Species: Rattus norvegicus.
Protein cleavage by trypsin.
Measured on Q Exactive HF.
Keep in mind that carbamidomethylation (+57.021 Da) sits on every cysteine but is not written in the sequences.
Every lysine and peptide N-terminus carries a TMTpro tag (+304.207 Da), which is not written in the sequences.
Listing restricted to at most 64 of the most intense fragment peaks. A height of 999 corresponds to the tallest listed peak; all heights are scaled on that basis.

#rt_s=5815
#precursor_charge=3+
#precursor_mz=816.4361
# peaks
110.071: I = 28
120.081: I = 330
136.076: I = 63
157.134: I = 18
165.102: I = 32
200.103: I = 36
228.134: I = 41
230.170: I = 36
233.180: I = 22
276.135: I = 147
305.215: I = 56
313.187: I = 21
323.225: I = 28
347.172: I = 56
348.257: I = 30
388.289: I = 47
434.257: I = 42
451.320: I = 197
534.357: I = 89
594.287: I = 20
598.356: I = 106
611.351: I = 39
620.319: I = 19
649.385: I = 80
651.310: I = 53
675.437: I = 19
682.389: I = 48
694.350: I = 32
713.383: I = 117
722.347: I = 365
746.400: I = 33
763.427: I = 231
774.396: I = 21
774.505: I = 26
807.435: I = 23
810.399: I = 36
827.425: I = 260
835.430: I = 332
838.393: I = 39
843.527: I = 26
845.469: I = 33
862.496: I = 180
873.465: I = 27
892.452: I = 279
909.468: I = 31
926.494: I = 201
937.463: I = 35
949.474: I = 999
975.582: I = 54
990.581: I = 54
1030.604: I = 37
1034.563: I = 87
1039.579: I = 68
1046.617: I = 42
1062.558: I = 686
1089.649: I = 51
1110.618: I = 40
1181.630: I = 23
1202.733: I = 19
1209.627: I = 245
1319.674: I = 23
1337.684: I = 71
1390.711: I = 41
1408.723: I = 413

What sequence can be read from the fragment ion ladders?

A neutral mass of 2446.286 Da follows from the precursor at m/z 816.4361 with charge 3+.

y ions: C-terminus first, starting mass water plus a proton (19.018):
y1 451.320: +432.302 = K(+304.21)
y2 598.356: +147.036 = M(+15.99)
y3 713.383: +115.027 = D
y4 827.425: +114.042 = N
y5 926.494: +99.069 = V
y6 1039.579: +113.085 = L/I
y7 1110.618: +71.039 = A
Final y -> MH+: 1336.68 = residues not identified by this step

Series: b; read from: N-terminus; start: a proton (1.007):
b1 434.257: +433.250 = E with the terminal +304.21
b2 594.287: +160.030 = C(+57.02)
b3 651.310: +57.023 = G
b4 722.347: +71.037 = A
b5 835.430: +113.083 = L/I
b6 892.452: +57.022 = G
b7 949.474: +57.022 = G
b8 1062.558: +113.084 = L/I
b9 1209.627: +147.069 = F
b10 1337.684: +128.057 = Q
b11 1408.723: +71.039 = A

We match the spectrum to ECGALGGLFQAIVNDM(ox)K, calculated mass 2446.285 Da. Telling L from I takes more than these masses.

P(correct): 99%
Explained peaks: 451.320 y1; 598.356 y2; 713.383 y3; 827.425 y4; 926.494 y5; 1039.579 y6; 1110.618 y7; 434.257 b1; 594.287 b2; 651.310 b3; 722.347 b4; 835.430 b5; 892.452 b6; 949.474 b7; 1062.558 b8; 1209.627 b9; 1337.684 b10; 1408.723 b11; 534.357 y2-CH4SO; 649.385 y3-CH4SO; 763.427 y4-CH4SO; 810.399 y4-NH3; 862.496 y5-CH4SO; 909.468 y5-NH3; 975.582 y6-CH4SO; 1046.617 y7-CH4SO; 1319.674 b10-H2O; 1390.711 b11-H2O; 694.350 a4; 807.435 a5; 1034.563 a8; 1181.630 a9; 200.103 int QA; 228.134 int LGG; 276.135 int FQ; 313.187 int QAI; 347.172 int FQA; 120.081 imm. F; 305.215 cleaved tag